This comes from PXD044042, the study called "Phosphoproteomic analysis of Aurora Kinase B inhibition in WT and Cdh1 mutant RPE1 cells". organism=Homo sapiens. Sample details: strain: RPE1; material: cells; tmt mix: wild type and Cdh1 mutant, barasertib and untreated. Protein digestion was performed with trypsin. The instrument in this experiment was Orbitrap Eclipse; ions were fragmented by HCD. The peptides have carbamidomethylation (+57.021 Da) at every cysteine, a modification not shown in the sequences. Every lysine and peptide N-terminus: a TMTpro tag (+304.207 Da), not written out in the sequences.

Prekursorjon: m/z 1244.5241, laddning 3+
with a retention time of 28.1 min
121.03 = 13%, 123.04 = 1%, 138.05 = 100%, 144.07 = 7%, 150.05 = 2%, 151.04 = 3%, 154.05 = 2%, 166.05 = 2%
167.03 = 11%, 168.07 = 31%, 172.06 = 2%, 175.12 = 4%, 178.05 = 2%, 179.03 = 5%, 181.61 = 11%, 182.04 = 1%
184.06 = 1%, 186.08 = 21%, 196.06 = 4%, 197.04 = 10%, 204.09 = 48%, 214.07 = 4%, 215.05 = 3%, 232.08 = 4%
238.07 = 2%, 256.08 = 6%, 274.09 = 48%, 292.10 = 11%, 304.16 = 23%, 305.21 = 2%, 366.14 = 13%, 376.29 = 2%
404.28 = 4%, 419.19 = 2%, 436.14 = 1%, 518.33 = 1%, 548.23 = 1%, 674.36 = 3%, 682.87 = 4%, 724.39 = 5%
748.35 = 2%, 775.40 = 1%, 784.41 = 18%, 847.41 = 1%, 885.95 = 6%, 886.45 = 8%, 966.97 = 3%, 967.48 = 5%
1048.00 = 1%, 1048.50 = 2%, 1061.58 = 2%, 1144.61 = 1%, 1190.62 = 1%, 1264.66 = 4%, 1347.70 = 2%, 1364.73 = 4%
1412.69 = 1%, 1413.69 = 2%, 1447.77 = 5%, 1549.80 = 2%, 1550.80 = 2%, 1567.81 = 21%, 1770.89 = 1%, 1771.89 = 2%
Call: VN[+2366.8253]VTVEDER
Posterior probability: 90%
Modified residues: an N-glycan of composition HexNAc4Hex6NeuAc2 on N2 | Molecular formula: C141[13C]7H244N20[15N]2O87 | Calculated mass: 3730.5521 Da | Mass error: -0.4 ppm | Bond coverage: 7 of 8 | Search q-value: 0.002 | Measured neutral mass: 3730.550 Da | Stretches of unproven order: T4-V5
Peak annotations: ox HexNAc fragment 138.05, ox HexNAc fragment 144.07, ox HexNAc-2H2O 168.07, y1 175.12, ox HexNAc-H2O 186.08, ox HexNAc 204.09, ox NeuAc-H2O 274.09, ox NeuAc 292.10, y2 304.16, whole tag 305.21, ox HexHexNAc 366.14, a1 376.29, b1 404.28, y3 419.19, b2 518.33, y4 548.23, Y0++ 682.87, y6 748.35, Y1++ 784.41, y7 847.41, Y2++ 885.95, Y2++ iso1 886.45, Y3++ 966.97, Y3++ iso1 967.48, Y4++ 1048.00, Y4++ iso1 1048.50, b7 1061.58, b8 1190.62, Y0 1364.73, Y1 1567.81, Y2 1770.89, Y2 iso1 1771.89